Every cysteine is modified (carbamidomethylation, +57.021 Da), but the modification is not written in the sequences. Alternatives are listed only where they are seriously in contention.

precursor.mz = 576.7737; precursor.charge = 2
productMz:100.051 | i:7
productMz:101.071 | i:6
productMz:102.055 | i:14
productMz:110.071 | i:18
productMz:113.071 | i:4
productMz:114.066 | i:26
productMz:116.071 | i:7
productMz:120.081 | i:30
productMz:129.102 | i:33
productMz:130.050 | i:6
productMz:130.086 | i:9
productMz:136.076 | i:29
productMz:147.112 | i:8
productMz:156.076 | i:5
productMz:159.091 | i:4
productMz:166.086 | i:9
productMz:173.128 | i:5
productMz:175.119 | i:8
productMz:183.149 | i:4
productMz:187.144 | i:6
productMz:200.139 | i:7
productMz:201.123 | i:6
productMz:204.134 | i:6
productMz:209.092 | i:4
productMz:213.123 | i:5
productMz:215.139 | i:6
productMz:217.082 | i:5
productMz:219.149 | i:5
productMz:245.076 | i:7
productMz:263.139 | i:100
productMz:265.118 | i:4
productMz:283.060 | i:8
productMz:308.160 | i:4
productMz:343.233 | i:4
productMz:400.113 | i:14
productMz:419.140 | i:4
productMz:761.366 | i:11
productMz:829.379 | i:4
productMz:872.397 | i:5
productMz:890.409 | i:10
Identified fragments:
y1+ +F: 166.086
y2+ +P: 263.139
b3+ +KTI: 343.233
b7+: 761.366
b8+ +E: 890.409
b2-NH3+: 213.123
b8-H2O+: 872.397
int(SSED): 419.140
imm(E): 102.055
imm(F): 120.081
First choice: KTISSEDEPF
Certainty: 80%
Neutral mass: 1151.533 Da

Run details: Digested with trypsin.